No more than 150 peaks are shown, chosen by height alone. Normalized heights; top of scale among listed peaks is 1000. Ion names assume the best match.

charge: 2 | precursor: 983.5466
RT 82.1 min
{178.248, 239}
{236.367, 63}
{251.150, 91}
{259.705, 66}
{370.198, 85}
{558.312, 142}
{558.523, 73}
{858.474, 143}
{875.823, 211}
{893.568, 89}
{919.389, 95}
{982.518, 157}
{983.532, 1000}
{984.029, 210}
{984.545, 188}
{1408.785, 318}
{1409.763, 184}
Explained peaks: b2 = 251.150, b3-H2O = 370.198, b5 = 558.312, y16++ = 858.474, y13 = 1408.785
Leading candidate: HLHGLPILQSPSLTPAER
Match probability: 0.60
Close rivals: none of these 0.40

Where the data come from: Conditions of this sample: organism: Saccharomyces cerevisiae. The protein sample was treated with trypsin for digestion. MS2 fragmentation method: HCD.